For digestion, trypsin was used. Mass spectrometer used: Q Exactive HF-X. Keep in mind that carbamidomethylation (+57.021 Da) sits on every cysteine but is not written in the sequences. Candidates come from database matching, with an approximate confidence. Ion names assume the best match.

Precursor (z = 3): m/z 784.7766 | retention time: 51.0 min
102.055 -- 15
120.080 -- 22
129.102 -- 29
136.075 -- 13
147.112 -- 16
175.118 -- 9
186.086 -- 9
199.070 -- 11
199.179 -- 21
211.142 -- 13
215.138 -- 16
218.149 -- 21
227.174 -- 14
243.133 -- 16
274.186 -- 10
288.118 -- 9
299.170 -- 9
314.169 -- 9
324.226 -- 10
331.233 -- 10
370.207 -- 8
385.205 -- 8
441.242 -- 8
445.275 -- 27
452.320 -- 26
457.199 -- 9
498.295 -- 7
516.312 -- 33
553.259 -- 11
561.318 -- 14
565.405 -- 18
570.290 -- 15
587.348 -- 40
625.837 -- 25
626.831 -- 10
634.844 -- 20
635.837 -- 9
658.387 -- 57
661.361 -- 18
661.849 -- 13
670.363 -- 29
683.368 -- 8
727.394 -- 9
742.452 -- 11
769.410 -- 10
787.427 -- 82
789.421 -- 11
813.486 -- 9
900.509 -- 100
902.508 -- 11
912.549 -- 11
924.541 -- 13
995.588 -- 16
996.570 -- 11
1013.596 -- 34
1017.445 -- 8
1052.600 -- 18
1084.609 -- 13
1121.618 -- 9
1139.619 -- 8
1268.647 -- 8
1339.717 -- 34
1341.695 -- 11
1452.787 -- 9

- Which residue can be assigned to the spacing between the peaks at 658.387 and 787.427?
  Gap 129.040: glutamate (E), residue mass 129.043.

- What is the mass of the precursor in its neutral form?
  Neutral mass: 2351.308 Da; formula: (m/z − 1.00728) × 3.

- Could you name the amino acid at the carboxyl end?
  The residue is lysine (K).

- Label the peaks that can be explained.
  y1 +K at 147.112, y2 +A at 218.149, y3 +I at 331.233, y4 +N at 445.275, y5 +A at 516.312, y6 +A at 587.348, y7 +A at 658.387, y8 +E at 787.427, y9 +I at 900.509, y10 +I at 1013.596, b4 at 452.320, b5 +I at 565.405, b9 at 924.541, b10 +A at 995.588, b10²⁺ at 498.295, b11 +G at 1052.600, b13²⁺ +SE at 634.844, b14 +A at 1339.717, b14²⁺ at 670.363, b15 +I at 1452.787, y1-H2O at 129.102, y8-H2O at 769.410, y10-NH3 at 996.570, b12-H2O at 1121.618, b12-H2O²⁺ at 561.318, b13-H2O²⁺ at 625.837, b14-H2O²⁺ at 661.361, b14-NH3²⁺ at 661.849, internal-NA at 186.086, internal-LI-CO at 199.179, internal-PL at 211.142, internal-IT at 215.138, internal-LI at 227.174, internal-IE at 243.133, internal-SEA at 288.118, internal-ANI at 299.170, internal-EAI at 314.169, internal-PLI at 324.226, internal-AANI at 370.207, internal-IEAA at 385.205, immonium E at 102.055

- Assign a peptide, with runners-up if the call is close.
  KPLIITGSNAGSEAIIEAAANIAK
Probability correct: 0.99
Competing matches: nothing close

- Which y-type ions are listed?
  y1, y2, y3, y4, y5, y6, y7, y8, y9 and y10.

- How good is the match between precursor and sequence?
  theoretical_mz=784.7760; error=+0.8 ppm.

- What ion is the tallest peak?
  m/z 900.509 is due to y9, that is, the last 9 residues (IEAAANIAK), charge 1+.

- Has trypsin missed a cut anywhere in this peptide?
  Missed cleavages: none.